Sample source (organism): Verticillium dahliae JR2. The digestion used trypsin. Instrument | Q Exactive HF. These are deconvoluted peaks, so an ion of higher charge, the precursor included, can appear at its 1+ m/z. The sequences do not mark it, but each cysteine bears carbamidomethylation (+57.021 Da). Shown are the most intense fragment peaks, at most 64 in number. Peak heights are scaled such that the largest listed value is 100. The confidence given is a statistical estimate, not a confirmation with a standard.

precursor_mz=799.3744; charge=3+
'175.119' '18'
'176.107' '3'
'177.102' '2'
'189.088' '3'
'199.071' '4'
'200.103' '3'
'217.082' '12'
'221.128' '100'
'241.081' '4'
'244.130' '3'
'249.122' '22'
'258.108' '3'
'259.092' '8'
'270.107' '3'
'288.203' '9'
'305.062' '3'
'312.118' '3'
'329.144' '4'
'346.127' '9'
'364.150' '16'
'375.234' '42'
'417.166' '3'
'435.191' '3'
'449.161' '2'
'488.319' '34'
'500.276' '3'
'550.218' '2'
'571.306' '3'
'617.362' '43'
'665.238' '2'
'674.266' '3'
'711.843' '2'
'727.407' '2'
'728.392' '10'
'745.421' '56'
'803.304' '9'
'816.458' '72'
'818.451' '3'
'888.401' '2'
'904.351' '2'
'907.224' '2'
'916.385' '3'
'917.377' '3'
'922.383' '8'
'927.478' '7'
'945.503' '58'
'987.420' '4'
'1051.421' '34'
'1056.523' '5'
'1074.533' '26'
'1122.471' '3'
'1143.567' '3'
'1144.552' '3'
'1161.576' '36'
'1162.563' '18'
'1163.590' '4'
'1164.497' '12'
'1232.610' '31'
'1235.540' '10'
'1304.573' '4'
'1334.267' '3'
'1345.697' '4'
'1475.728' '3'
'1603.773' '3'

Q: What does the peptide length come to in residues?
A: 21 residues.

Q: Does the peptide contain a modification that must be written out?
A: No reportable modification.

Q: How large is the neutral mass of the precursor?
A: It comes to 2395.101 Da, via (m/z − 1.00728) × 3.

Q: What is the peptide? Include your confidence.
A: TFDADDKEELASEEAQELSLR (almost certain)

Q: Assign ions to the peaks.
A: 175.12 is y1, 189.09 is int(SE-28), 199.07 is int(SE-18), 200.10 is int(AQ), 217.08 is int(SE), 221.13 is a2, 241.08 is int(EE-18), 244.13 is int(DK), 249.12 is b2, 258.11 is int(QE), 259.09 is int(EE), 288.20 is y2, 329.14 is int(EAQ), 346.13 is int(SEE), 364.15 is b3, 375.23 is y3, 435.19 is b4, 488.32 is y4, 550.22 is b5, 617.36 is y5, 665.24 is b6, 727.41 is y6-18, 728.39 is y6-17, 745.42 is y6, 816.46 is y7, 922.38 is b8, 927.48 is y8-18, 945.50 is y8, 1051.42 is b9, 1056.52 is y9-18, 1074.53 is y9, 1143.57 is y10-18, 1144.55 is y10-17, 1161.58 is y10, 1164.50 is b10, 1232.61 is y11, 1235.54 is b11, 1304.57 is b12-18, 1345.70 is y12, 1603.77 is y14

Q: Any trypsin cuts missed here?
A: 1 altogether: after K7.